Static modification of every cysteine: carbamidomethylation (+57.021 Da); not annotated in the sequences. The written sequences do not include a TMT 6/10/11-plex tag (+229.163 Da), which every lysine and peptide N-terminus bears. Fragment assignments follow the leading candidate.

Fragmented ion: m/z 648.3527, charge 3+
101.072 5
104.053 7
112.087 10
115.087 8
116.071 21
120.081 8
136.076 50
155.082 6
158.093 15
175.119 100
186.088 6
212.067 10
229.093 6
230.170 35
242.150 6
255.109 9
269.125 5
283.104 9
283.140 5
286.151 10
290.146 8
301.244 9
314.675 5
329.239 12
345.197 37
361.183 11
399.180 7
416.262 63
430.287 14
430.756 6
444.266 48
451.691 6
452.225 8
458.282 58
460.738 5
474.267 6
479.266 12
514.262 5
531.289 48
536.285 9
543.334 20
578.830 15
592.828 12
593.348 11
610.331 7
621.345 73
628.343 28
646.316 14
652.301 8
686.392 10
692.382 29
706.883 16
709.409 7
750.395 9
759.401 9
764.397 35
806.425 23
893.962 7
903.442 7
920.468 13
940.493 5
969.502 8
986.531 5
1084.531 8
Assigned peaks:
m/z 101.072: imm(Q)
m/z 112.087: imm(R-NH3)
m/z 158.093: y1-NH3
m/z 175.119: y1
m/z 230.170: cleaved tag
m/z 242.150: internal LQ
m/z 286.151: y2-NH3
m/z 301.244: a1
m/z 329.239: b1
m/z 416.262: y3
m/z 444.266: b2
m/z 479.266: b6++
m/z 514.262: y4-NH3
m/z 531.289: y4
m/z 536.285: b7++
m/z 543.334: b3
m/z 592.828: b8++
m/z 646.316: y5
m/z 686.392: b4
m/z 706.883: b10++
m/z 750.395: y12++
m/z 759.401: y6
m/z 764.397: b11++
m/z 940.493: b6-NH3
m/z 969.502: y8-NH3
m/z 986.531: y8
m/z 1084.531: y9-NH3
Top candidate: VDVE(me)RDNLIDDLQR
ID confidence: 0.90
Modifications: methylation on E4
Bonds covered: 11 of 13
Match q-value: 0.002
Measured neutral mass: 1942.036 Da
Order not shown by the fragments: R5-D6, L12-Q13

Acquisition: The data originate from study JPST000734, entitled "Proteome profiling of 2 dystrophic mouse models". In terms of species, the sample is from Mus musculus. Sample conditions: strain: C57BL/6 background; material: tibialis anterior muscle; health: mixed: healthy and Duchenne muscular dystrophy models; multiplexed genotypes: wild type, mdx, mdx52 (3 mice each); fraction: IEF fraction 21. The enzyme used for digestion was trypsin. Instrument and fragmentation method: Q Exactive, HCD.